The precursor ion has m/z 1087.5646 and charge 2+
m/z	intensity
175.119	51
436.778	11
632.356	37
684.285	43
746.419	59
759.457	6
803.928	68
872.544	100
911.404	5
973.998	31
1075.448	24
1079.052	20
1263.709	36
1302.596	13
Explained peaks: 175.12: y1 +R | 759.46: y6 | 872.54: y7 +I | 1263.71: y10 +YLD | 632.36: y10++ | 746.42: y12++ +LD | 803.93: y13++ +D | 974.00: y16++ +PQD | 911.40: b8 | 1302.60: b11 +YLD | 1079.05: p-NH3++
Ranked matches:
1. LNPQDDLDYLDIPAFLRR - strong
Mods: none | Molecular formula: C98H152N26O30 | Precursor error: -1.0 ppm | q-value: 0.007 | Species: Pseudomonas putida | Precursor neutral mass: 2173.115 Da

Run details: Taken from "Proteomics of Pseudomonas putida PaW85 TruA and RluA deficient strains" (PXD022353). The sample material stems from Pseudomonas putida KT2440. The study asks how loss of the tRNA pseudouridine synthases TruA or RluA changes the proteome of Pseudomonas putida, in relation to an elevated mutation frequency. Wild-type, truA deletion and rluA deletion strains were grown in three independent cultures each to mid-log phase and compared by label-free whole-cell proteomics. Conditions of this sample: strain: PaW85 (KT2440 isogenic); material: whole cells; genotype: truA deletion; medium: M9 glucose + casamino acids; time: mid-log phase. The proteins had been digested by trypsin. Spectrometer: LTQ Orbitrap XL.